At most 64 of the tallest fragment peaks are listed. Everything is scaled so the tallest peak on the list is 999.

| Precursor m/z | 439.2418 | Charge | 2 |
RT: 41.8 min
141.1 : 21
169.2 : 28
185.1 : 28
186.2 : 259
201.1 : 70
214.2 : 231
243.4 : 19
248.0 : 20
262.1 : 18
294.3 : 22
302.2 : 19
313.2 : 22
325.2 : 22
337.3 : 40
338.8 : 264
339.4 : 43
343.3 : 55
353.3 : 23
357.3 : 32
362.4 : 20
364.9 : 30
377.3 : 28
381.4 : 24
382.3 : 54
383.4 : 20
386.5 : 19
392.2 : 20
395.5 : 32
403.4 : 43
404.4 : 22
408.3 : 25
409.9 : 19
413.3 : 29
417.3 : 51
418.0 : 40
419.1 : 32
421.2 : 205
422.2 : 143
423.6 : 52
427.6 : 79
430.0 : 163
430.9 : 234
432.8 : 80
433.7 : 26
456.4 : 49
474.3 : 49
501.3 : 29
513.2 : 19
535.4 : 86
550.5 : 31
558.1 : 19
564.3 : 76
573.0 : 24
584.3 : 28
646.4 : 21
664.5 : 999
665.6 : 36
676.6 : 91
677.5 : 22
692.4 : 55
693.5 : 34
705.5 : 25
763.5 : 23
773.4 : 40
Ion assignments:
a2 186.2
b2 214.2
y2 294.3
b3-H2O 325.2
b3 343.3
b4 456.4
y5 535.4
b6 584.3
y6-H2O 646.4
y6 664.5
y6 isotope 665.6
y7 763.5
First choice: NVEIGAFK
Confidence: very strong
PTMs: none
Calculated mass: 876.4705 Da
Error: -1.7 ppm
Share of listed intensity explained: 41%
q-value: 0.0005
Protein: RNA polymerase, alpha chain C terminal domain (SAMN02745229_01206, A0A1M5X0D8)
Protein positions: 539-546
Observed mass: 876.469 Da
Residues whose order the peaks leave open: G5-A6, F7-K8

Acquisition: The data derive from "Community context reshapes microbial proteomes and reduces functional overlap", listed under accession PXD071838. The proteins underwent trypsin digestion. The fragments were produced by CID. Fragment masses are of low resolution, good to about 0.5 m/z.